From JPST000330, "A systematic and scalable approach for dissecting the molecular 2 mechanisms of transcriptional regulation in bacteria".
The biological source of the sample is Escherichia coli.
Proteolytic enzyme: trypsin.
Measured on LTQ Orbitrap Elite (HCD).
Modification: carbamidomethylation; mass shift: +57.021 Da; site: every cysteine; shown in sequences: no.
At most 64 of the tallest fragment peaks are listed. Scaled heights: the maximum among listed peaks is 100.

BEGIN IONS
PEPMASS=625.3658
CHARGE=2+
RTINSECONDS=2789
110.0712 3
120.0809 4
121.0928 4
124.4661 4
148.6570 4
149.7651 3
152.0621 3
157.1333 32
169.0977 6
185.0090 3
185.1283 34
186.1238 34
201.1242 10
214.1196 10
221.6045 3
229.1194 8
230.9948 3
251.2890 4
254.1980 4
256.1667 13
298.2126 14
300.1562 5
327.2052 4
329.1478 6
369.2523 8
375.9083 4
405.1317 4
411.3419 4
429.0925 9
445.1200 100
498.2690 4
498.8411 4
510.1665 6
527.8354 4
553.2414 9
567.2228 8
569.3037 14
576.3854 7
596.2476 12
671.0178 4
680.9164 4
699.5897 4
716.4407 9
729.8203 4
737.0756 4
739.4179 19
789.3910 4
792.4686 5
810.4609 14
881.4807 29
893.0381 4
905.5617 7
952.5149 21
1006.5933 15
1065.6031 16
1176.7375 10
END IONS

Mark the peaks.
254.20,y2
498.27,y4
569.30,y5
739.42,y7
881.48,y9
952.51,y10
1065.60,y11
185.13,b2
298.21,b3
369.25,b4
157.13,a2
214.12,AAA internal
256.17,LAA internal
327.21,LAAA internal

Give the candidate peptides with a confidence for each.
AILAAAGIAEDVK(+8), secure

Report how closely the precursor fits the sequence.
The expected m/z is 625.3657, making the error +0.1 ppm.

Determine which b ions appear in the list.
b2, b3 and b4.

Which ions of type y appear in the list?
y2, y4, y5, y7, y9, y10 and y11.

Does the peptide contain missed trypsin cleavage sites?
No site was missed.